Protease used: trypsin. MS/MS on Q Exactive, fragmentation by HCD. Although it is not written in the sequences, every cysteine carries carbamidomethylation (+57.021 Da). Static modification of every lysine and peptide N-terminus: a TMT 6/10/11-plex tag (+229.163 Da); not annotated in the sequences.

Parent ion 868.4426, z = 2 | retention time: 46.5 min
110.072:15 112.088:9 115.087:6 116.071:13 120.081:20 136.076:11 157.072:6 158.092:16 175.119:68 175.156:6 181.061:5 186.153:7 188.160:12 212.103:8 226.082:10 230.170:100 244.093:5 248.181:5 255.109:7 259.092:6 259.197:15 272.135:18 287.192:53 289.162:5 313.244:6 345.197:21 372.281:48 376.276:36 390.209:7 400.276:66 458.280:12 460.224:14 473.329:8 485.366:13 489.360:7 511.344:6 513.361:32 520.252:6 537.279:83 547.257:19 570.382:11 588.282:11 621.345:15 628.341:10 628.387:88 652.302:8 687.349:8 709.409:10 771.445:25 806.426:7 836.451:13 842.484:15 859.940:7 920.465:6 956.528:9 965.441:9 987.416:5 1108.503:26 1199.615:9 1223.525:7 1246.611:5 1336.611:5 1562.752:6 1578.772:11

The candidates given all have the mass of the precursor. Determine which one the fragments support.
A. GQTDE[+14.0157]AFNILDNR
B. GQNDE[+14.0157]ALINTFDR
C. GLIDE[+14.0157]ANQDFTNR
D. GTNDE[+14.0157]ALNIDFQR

C
Ion types: b and y; matched: 3 for A, 3 for B, 17 for C and 2 for D.

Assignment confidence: 0.90
Assignments: 112.088 = imm. R-17, 120.081 = imm. F, 158.092 = y1-17, 175.119 = y1, 230.170 = tag ion, 244.093 = int QD, 259.092 = int DE[+14.0157], 259.197 = a1, 272.135 = y2-17, 287.192 = b1, 289.162 = y2, 372.281 = a2, 390.209 = y3, 400.276 = b2, 485.366 = a3, 513.361 = b3, 520.252 = y4-17, 537.279 = y4, 628.387 = b4, 652.302 = y5, 771.445 = b5, 842.484 = b6, 859.940 = parent-17(2+), 956.528 = b7, 965.441 = y8, 1108.503 = y9, 1199.615 = b9, 1223.525 = y10, 1336.611 = y11